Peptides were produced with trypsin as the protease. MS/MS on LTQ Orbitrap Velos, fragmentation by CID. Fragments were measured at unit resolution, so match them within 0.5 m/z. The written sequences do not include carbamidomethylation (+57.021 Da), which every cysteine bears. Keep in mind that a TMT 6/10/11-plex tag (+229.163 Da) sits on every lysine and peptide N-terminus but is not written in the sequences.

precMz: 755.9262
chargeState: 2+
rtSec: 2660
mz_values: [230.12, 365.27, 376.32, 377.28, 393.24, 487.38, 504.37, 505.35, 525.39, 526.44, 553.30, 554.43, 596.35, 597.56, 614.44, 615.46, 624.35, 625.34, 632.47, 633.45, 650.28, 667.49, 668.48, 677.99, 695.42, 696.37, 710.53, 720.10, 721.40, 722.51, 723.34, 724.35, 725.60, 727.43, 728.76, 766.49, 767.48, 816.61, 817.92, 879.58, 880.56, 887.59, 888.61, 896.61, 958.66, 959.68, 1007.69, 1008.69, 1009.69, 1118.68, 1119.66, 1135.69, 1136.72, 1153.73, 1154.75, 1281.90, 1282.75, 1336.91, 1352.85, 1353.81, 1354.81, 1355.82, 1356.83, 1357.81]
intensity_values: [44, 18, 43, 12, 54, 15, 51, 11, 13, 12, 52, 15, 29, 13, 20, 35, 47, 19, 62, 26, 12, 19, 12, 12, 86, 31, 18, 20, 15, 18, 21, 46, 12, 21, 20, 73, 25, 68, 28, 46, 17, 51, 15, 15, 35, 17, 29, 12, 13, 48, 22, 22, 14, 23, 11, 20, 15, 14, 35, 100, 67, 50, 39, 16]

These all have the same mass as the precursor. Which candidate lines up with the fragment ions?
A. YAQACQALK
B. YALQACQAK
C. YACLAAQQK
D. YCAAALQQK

D

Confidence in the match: 0.99
Fragment assignments:
365.27  a1+
376.32  y1+
377.28  y1+ 13C
393.24  b1+
487.38  y2-NH3+
504.37  y2+
505.35  y2+ 13C
525.39  a2+
553.30  b2+
554.43  b2+ 13C
596.35  a3+
614.44  y3-H2O+
615.46  y3-NH3+
624.35  b3+
625.34  b3+ 13C
632.47  y3+
633.45  y3+ 13C
695.42  b4+
696.37  b4+ 13C
766.49  b5+
767.48  b5+ 13C
816.61  y5+
879.58  b6+
880.56  b6+ 13C
887.59  y6+
888.61  y6+ 13C
958.66  y7+
959.68  y7+ 13C
1007.69  b7+
1008.69  b7+ 13C
1118.68  y8+
1119.66  y8+ 13C
1135.69  b8+
1136.72  b8+ 13C